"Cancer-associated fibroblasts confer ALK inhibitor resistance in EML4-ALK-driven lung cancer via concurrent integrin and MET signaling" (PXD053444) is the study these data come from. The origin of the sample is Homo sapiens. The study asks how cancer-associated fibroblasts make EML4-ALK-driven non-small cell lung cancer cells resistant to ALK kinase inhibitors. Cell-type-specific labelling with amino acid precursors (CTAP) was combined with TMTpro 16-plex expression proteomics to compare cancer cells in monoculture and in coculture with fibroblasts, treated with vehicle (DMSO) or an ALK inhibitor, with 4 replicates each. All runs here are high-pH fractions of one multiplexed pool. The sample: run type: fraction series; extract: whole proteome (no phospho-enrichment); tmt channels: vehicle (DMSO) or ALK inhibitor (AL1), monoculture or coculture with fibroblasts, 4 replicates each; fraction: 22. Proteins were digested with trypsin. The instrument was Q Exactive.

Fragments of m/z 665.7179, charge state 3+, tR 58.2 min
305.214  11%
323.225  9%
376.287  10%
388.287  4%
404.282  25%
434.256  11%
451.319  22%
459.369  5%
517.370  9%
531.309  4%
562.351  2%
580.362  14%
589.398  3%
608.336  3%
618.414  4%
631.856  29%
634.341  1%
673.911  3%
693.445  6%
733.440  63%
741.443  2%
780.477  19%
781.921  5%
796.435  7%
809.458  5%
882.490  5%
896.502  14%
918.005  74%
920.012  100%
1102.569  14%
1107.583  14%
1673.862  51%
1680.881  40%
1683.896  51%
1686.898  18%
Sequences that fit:
1. [TMTpro]-VLTDYYRSLEK[TMTpro] (99%)
Mods: a TMTpro tag on the N-terminus and a TMTpro tag on K11 | Chemical formula: C79[13C]14H149N17[15N]4O26 | Monoisotopic mass: 1994.1334 Da | Error: -0.8 ppm | Protein match: Bifunctional 3'-phosphoadenosine 5'-phosphosulfate synthase 2 (PAPSS2, O95340) | Location: 603-613 | Organism: Homo sapiens
Marked peaks:
y1 451.319
y2 580.362
y3 693.445
y4 780.477
y7^2 631.856
y10^2 796.435
b1 404.282
b2 517.370
b3 618.414
b4 733.440
b5 896.502
b7^2 608.336
y2-18 562.351
a1 376.287
tag ion 305.214